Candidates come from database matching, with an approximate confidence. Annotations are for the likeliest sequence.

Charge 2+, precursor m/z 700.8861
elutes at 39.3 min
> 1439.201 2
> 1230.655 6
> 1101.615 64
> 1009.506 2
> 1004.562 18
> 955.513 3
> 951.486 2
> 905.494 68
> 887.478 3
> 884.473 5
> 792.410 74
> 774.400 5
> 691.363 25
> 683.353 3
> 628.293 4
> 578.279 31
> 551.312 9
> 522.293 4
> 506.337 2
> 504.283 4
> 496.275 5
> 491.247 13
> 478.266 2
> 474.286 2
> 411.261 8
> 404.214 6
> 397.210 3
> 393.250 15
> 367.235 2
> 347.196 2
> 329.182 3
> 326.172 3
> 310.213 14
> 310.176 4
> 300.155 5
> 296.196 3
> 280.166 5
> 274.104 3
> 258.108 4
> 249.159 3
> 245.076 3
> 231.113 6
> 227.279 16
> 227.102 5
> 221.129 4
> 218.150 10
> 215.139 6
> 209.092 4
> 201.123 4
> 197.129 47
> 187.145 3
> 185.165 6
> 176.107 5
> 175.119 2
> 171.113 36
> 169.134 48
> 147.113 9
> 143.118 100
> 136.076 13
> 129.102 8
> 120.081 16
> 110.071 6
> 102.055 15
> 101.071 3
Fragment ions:
a2: 143.118
y8: 792.410
y9: 905.494
y11: 1101.615
internal PV-CO: 169.134
internal PV: 197.129
b2: 171.113
y6: 578.279
y7: 691.363
y10: 1004.562
imm E: 102.055
internal PVI: 310.213
y5: 491.247
y2: 218.150
y1: 147.113
y11²⁺: 551.312
y1-H2O: 129.102
internal PVIT: 411.261
y12: 1230.655
internal IT: 215.139
y4: 404.214
b3: 300.155
b5: 496.275
y8-H2O: 774.400
internal EP: 227.102
internal EP-H2O: 209.092
y2-NH3: 201.123
internal GEA: 258.108
y3-H2O: 329.182
internal SGE: 274.104
y9-H2O: 887.478
b4: 397.210
internal IT-CO: 187.145
internal EPV: 326.172
b5-H2O: 478.266
y3: 347.196
Shortlist:
1. GIEPVITLSSGEAK, 99%
PTMs: none | Calculated mass: 1399.7559 Da | Matched intensity: 82% | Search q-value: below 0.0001 | Neutral mass: 1399.758 Da | Order taken from the database: G1-I2

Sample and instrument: Proteolysis: trypsin. Fragmentation mode: HCD.